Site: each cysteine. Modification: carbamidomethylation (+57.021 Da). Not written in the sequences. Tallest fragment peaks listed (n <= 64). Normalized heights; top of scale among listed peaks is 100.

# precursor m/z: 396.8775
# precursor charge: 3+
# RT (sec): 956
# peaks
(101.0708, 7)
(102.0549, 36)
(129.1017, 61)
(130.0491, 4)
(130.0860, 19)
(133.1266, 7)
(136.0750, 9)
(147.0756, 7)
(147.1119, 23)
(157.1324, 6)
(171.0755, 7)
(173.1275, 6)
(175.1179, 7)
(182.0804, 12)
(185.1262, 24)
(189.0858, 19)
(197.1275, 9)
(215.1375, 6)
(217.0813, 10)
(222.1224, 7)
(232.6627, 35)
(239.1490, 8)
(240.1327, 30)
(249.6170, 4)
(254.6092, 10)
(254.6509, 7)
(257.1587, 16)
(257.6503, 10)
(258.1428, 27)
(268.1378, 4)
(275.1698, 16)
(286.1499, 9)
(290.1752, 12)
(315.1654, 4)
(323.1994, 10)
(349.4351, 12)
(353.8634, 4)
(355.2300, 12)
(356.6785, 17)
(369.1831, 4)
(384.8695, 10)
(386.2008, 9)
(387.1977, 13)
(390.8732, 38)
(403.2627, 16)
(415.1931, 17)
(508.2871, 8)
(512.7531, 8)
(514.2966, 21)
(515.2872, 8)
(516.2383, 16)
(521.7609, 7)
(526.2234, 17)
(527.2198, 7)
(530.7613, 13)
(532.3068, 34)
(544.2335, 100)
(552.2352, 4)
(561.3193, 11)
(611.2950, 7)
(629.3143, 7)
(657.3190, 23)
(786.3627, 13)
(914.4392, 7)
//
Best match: EREEIEKQK
Certainty: confident, 99%
Modified residues: none
Molecular formula: C49H85N15O19
Calculated mass: 1187.6146 Da
Bonds covered: 8 of 8
Taxon: Homo sapiens
Neutral mass: 1187.611 Da
Residues whose order the peaks leave open: none
Labelled peaks:
Q immonium	101.0708
a(1)	102.0549
y(1)-H2O	129.1017
y(1)-NH3	130.0860
y(1)	147.1119
y(2)-H2O	257.1587
y(4)-H2O^2+	257.6503
y(2)-NH3	258.1428
b(2)-H2O	268.1378
y(2)	275.1698
b(2)	286.1499
y(5)^2+	323.1994
y(8)^3+	353.8634
internal EKQ	386.2008
a(3)	387.1977
p-H2O^3+	390.8732
y(3)	403.2627
b(3)	415.1931
b(8)-H2O^2+	512.7531
y(4)-H2O	514.2966
y(4)-NH3	515.2872
a(4)	516.2383
b(8)^2+	521.7609
b(4)-H2O	526.2234
y(4)	532.3068
b(4)	544.2335
b(5)	657.3190
b(6)	786.3627

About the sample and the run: The sample comes from Homo sapiens. Conditions of this sample: extract: whole proteome; method: triplex SILAC (light/medium/heavy), basic reversed-phase fractionation, Q Exactive; silac mix: light lenalidomide 1 uM, medium lenalidomide 10 uM, heavy DMSO; fraction: A. Protease used: trypsin. Fragmentation used: HCD.